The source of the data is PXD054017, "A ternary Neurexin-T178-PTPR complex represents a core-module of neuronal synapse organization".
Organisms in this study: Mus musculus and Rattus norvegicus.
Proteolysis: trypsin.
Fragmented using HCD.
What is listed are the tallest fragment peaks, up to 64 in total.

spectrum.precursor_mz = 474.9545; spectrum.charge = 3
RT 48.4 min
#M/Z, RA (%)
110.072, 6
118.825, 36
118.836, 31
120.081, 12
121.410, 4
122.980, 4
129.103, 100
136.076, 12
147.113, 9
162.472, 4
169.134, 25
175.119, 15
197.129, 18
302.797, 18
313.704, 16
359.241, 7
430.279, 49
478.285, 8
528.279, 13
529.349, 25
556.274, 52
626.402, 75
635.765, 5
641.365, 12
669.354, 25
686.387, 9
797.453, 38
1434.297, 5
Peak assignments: int. PV-CO 169.13 | y1 175.12 | int. PV 197.13 | y6(2+) 313.70 | y3 359.24 | y4 430.28 | a4 528.28 | y5 529.35 | b4 556.27 | y6 626.40 | a5 641.37 | b5 669.35 | b6 797.45
Best candidate: [Formyl]-LREELKPVALAR
Confidence in the match: 0.65
Competing matches: LREELK[Formyl]PVALAR (prob. 0.20); anything else (prob. 0.15)
Neutral mass: 1421.842 Da